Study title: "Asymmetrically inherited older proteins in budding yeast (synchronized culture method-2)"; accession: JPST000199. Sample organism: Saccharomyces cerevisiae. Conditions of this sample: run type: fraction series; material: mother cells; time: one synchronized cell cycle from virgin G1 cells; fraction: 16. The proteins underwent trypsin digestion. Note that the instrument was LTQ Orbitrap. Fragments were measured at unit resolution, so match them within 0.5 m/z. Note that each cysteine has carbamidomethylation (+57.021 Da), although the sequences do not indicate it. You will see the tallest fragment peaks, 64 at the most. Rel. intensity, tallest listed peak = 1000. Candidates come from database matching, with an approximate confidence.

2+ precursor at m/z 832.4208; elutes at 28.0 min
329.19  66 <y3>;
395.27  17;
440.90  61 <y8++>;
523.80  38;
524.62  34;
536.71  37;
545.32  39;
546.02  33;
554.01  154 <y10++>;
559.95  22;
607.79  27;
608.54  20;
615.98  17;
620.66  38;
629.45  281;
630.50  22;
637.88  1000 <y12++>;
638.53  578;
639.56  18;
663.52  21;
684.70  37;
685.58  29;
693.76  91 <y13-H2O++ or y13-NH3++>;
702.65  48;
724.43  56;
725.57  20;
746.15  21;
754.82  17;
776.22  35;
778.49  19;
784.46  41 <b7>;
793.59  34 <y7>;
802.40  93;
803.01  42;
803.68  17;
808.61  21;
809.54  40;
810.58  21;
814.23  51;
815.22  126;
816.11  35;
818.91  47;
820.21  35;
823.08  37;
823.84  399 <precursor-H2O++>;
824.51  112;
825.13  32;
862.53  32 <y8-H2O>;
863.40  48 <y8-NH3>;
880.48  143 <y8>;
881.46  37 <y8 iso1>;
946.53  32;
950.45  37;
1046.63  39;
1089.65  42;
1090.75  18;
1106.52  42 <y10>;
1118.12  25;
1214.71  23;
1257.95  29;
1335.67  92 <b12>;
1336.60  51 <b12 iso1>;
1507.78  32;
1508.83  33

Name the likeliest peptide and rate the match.
IFEPAPESHNGRPGR
Estimated confidence: confident

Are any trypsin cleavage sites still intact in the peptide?
Missed cleavages: none.